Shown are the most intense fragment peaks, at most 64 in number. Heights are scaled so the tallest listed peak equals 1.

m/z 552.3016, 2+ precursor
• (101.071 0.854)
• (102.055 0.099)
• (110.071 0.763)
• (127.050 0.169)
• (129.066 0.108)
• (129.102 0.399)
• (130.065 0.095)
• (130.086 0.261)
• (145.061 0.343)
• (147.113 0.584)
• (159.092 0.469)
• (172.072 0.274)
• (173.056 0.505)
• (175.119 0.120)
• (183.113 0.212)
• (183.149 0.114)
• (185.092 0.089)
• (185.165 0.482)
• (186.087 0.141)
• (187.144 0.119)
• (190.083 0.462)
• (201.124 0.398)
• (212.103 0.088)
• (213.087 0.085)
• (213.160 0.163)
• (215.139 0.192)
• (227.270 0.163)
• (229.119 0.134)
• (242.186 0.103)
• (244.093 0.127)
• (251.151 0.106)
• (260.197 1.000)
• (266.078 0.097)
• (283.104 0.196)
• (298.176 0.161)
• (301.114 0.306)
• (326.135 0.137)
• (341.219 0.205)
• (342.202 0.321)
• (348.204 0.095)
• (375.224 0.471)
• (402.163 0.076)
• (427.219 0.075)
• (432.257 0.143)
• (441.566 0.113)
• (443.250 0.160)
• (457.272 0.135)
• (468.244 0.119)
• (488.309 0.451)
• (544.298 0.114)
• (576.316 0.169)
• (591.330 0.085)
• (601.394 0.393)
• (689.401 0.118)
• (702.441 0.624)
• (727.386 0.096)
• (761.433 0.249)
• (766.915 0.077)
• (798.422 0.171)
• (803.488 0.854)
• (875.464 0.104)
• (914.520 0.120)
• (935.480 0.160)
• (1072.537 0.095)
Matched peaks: y1 at 147.113, y2 at 260.197, y3 at 375.224, y4 at 488.309, y5 at 601.394, y6 at 702.441, y7 at 803.488, b2 at 173.056, b3 at 301.114, b4 at 402.163, y1-H2O at 129.102, y1-NH3 at 130.086, y2-H2O at 242.186, y8-NH3 at 914.520, y8-H2O(2+) at 457.272, b3-H2O at 283.104, a2 at 145.061, internal-LLD at 342.202, internal-TLLD at 443.250, Imm-Q at 101.071
Candidate: DGQTTLLDLK
ID confidence: 99%
Modified residues: none
Calculated monoisotopic mass: 1102.5870 Da
Precursor error: +1.5 ppm
Share of listed intensity explained: 51%
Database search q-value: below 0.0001
Observed mass: 1102.589 Da
Order not shown by the fragments: D1-G2

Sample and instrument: The sample was digested using trypsin. Acquired with HCD fragmentation.